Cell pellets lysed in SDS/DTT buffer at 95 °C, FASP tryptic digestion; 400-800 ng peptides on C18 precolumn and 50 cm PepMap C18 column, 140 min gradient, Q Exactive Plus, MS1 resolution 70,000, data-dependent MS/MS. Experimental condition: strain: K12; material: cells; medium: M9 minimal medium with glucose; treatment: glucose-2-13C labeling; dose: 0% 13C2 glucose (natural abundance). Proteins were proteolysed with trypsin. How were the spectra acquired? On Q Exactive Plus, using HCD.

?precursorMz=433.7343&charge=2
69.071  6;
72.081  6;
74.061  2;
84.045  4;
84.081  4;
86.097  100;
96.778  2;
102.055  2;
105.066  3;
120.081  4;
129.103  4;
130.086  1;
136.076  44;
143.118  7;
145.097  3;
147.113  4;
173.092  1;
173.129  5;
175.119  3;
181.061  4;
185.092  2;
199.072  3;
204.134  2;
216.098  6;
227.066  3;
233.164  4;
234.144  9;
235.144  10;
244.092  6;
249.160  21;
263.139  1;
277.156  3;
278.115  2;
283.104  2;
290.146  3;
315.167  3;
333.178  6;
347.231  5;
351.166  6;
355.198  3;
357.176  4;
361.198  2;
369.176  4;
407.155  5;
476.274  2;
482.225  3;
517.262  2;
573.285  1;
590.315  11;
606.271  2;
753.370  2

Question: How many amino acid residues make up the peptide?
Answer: 7 amino acid residues.

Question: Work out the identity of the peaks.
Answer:
imm. L/I 86.097
imm. Y 136.076
a2 249.160
y5 590.315
y2 234.144
internal NE-CO 216.098
internal NE 244.092
internal YNE 407.155
y3 347.231
imm. E-H2O 84.045
y1-H2O 129.103
internal NEI 357.176
y1 147.113
imm. K-NH3 84.081
b2 277.156
internal YN 278.115
imm. E 102.055
y6 753.370
y4 476.274
y5-NH3 573.285
y1-NH3 130.086

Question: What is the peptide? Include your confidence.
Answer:
- IYNEISK 99%

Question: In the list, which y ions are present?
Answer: y1, y2, y3, y4, y5 and y6.